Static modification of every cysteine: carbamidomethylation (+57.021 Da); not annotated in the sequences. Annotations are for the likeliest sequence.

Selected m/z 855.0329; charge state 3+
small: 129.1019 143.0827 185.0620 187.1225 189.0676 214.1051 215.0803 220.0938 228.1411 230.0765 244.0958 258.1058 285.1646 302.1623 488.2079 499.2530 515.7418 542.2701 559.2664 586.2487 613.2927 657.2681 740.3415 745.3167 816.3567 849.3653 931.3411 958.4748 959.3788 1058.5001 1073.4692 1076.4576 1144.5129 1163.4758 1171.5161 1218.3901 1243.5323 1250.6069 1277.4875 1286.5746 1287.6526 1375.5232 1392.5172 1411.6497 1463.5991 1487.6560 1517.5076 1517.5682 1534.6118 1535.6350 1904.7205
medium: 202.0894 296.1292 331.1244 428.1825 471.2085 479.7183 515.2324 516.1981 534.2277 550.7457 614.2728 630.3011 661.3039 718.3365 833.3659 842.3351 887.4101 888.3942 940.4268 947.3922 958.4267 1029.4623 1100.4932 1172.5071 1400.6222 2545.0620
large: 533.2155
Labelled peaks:
220.09 y(2)
533.22 y(5)
661.30 y(6)
718.34 y(7)
833.37 y(8)
947.39 y(9)
1076.46 y(10)
1163.48 y(11)
1463.60 y(14)
1534.61 y(15)
189.07 b(2)
488.21 b(5)
630.30 b(7)
745.32 b(8)
816.36 b(9)
887.41 b(10)
958.43 b(11)
1029.46 b(12)
1100.49 b(13)
1286.57 b(15)
1400.62 b(16)
1487.66 b(17)
1172.51 b(25) 2+
331.12 y(3)-H2O
516.20 y(5)-NH3
1375.52 y(13)-NH3
940.43 b(11)-H2O
849.37 parent-NH3 3+
143.08 internal-AA
230.08 internal-DN
Candidate: MGLGEAADAAAAAADNSENDGKPSENS 0.99
Chemical formula: C100H159N31O46S | Monoisotopic mass: 2562.0776 Da | Error: -0.3 ppm | Residues the ladder does not order: M1-G2, L3-E5, A14-D15, P23-E25, N26-S27

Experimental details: Recorded for this sample: organism: Hordeum vulgare; material: seed embryo; extract: phosphopeptide enrichment (HAMMOC). Protease: trypsin. The measurements were made on TripleTOF 5600.